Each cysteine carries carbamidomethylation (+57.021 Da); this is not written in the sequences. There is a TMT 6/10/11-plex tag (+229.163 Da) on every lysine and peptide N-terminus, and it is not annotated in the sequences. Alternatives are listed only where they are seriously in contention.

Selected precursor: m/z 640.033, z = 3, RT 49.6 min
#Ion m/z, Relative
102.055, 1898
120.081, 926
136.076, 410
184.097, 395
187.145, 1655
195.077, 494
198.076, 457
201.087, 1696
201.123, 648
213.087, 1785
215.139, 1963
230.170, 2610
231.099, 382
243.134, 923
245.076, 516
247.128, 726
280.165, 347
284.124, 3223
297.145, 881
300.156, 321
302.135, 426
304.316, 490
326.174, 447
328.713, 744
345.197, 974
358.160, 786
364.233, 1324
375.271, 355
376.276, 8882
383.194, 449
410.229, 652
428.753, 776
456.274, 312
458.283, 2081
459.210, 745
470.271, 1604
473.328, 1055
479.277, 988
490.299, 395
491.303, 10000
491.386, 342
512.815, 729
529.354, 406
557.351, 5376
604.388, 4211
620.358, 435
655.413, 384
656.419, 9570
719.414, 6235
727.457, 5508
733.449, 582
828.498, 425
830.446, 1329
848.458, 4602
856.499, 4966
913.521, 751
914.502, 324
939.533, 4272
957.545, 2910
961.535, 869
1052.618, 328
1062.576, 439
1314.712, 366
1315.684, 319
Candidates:
- DIVVAETLEDLDK [0.99]
PTMs: only the fixed ones
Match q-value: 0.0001
From protein: Reticulocalbin-3 (Rcn3, I6L9G5)
Species: Rattus norvegicus
Fragment ions:
mz,ion
102.055,imm. E
187.145,int. TL-CO
201.087,int. AE
213.087,int. ET-H2O
215.139,int. TL
230.170,tag ion
231.099,int. ET
243.134,int. LE
245.076,int. ED
284.124,int. AET-H2O
300.156,int. VAE
302.135,int. AET
345.197,b1
358.160,int. LED
376.276,y1
458.283,b2
459.210,int. TLED
491.303,y2
529.354,a3
557.351,b3
604.388,y3
656.419,b4
719.414,y4
727.457,b5
828.498,a6
830.446,y5-H2O
848.458,y5
856.499,b6
939.533,b7-H2O
957.545,b7
961.535,y6
1052.618,b8-H2O
1314.712,b10

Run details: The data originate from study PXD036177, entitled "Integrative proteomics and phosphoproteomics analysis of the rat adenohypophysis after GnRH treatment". Biological source: Rattus norvegicus. Conditions of this sample: material: adenohypophysis; multiplexed conditions: negative control and GnRH (gonadorelin) treated. The proteins were cleaved with trypsin. Instrument and fragmentation method: Q Exactive HF, HCD.